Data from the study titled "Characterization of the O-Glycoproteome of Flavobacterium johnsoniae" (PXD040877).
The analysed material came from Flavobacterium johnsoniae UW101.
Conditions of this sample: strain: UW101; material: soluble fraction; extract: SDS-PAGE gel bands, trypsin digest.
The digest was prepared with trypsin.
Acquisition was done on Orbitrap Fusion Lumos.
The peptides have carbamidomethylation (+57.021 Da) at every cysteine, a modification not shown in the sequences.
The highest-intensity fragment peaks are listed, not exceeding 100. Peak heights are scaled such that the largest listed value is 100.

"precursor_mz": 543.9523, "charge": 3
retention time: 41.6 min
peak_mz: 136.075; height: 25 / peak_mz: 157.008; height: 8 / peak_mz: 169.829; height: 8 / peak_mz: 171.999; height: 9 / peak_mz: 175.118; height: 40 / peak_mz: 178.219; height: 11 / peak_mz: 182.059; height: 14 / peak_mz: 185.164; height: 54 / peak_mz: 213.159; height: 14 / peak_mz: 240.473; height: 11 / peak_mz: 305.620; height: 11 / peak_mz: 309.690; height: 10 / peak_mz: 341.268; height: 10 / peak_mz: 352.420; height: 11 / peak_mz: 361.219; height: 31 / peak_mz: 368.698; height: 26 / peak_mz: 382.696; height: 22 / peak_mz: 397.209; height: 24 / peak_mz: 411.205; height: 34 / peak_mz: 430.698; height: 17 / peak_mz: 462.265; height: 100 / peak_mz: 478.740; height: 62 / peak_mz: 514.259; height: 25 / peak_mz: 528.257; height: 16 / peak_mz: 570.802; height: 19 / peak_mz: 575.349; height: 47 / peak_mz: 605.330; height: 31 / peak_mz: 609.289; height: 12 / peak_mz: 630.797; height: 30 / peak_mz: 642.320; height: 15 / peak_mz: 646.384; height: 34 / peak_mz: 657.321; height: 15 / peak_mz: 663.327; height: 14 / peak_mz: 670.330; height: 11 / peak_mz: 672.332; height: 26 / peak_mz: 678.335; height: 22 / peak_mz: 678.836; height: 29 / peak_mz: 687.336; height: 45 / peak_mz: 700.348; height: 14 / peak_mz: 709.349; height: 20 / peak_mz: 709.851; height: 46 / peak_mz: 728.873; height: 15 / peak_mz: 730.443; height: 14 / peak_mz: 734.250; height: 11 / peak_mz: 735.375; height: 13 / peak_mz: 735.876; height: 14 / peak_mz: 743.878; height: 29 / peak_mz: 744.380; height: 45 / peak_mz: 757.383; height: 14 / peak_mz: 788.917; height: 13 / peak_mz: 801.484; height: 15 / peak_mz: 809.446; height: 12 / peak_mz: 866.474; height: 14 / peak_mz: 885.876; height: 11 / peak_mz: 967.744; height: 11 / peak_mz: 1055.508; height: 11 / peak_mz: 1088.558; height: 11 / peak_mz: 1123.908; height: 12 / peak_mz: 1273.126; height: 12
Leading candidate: VLLSALEGYAITSVR, carrying a calcium ion in place of two protons (+37.947 Da) at an undetermined site - strong, 90%
Taxon: Flavobacterium johnsoniae
Assignments: y1+ at 175.12 | y3+ at 361.22 | y4+ at 462.27 | y5+ at 575.35 | y6+ at 646.38 | y7+ at 809.45 | y8+ at 866.47 | y11++ at 609.29 | y13++ at 709.35 | b2+ at 213.16 | b10+ at 1055.51 | y13-H2O++ at 700.35 | y14-NH3++ at 757.38 | a2+ at 185.16 | imm. Y at 136.08